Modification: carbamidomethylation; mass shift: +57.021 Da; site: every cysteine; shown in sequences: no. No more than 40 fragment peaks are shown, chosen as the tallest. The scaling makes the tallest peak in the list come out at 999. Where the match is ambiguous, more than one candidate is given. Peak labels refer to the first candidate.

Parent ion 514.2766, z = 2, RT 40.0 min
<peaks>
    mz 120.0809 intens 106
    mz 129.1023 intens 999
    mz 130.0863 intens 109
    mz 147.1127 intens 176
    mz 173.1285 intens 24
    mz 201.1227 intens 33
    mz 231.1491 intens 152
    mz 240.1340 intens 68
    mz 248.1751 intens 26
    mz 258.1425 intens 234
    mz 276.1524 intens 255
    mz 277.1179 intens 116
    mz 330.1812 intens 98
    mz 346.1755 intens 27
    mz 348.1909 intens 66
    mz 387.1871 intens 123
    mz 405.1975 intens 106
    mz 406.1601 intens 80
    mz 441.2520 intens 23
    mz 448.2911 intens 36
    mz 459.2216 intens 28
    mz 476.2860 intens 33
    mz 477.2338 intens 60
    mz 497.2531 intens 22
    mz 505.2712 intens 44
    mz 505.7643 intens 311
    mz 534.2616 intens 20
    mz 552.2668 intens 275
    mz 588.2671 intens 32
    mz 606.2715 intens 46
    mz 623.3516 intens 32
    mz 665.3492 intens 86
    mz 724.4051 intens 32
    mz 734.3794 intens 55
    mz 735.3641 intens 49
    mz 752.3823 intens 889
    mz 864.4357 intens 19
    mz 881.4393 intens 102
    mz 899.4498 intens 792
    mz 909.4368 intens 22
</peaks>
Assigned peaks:
y1	147.1127
y2	276.1524
y3	405.1975
y4	552.2668
y5	665.3492
y6	752.3823
y7	899.4498
b4	476.2860
b5	623.3516
b7	881.4393
y1-H2O	129.1023
y1-NH3	130.0863
y2-H2O	258.1425
y3-H2O	387.1871
b3-NH3	346.1755
b6-H2O	734.3794
b6-NH3	735.3641
a2	248.1751
a4	448.2911
prec-H2O²⁺	505.2712
prec-NH3²⁺	505.7643
int(SI-CO)	173.1285
int(SI)	201.1227
int(FE)	277.1179
int(FSI-H2O)	330.1812
int(FSI)	348.1909
int(FEE)	406.1601
int(SIFE)	477.2338
F immonium	120.0809
Proposed sequence: KFSIFEEK
Match probability: 0.99
Alternatives: none in contention
Error: +0.0 ppm; Protein's organism: Homo sapiens; Residues whose order the peaks leave open: none

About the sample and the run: The sample was obtained from Homo sapiens. Protease for the digest: trypsin. The fragments were produced by HCD.